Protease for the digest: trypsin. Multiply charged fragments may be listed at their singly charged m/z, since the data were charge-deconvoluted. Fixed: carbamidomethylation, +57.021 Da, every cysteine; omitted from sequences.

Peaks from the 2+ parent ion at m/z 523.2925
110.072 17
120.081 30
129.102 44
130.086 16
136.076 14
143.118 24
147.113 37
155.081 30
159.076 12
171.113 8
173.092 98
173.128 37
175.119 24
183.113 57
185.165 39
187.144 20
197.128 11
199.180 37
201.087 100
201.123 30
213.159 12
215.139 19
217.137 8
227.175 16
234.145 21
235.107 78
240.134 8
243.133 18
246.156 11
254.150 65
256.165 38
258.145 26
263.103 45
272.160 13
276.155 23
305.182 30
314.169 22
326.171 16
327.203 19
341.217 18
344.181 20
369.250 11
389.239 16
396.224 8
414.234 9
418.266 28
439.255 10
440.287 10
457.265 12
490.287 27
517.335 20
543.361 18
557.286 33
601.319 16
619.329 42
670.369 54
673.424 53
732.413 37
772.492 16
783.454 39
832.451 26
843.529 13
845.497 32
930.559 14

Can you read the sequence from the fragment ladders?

The precursor ion (m/z 523.2925, charge 2+) has a neutral mass of 1044.570 Da.

y ions read from the C-terminal end; the starting point is water plus a proton (19.018):
y1 147.113: +128.095 = K
y2 276.155: +129.042 = E
y3 389.239: +113.084 = L/I
y4 490.287: +101.048 = T
y5 619.329: +129.042 = E
y6 732.413: +113.084 = L/I
y7 845.497: +113.084 = L/I
The gap from the last y ion to the whole peptide (MH+) is 200.08, which corresponds to perhaps A + E (order unknown)

b series from the N-terminal end, starting value H+ (1.007):
b2 201.087: +200.080 = perhaps A + E (order unknown)
b3 314.169: +113.082 = L/I

Together the steps give (200.080 Da)LLETLEK, with each open stretch written as its mass. Any L could be I.

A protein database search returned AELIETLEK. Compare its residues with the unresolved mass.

- AE: calculated 200.080, observed 200.080
The peptide's calculated mass is 1044.570 Da.

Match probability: 0.99
Labelled peaks: y1-H2O = 129.102 | y1-NH3 = 130.086 | y1 = 147.113 | a2 = 173.092 | b2 = 201.087 | y2-H2O = 258.145 | y2 = 276.155 | b3 = 314.169 | internal-IET-H2O = 326.171 | internal-IET = 344.181 | y3 = 389.239 | internal-LIET = 457.265 | y4 = 490.287 | y5-H2O = 601.319 | y5 = 619.329 | y6 = 732.413 | y7 = 845.497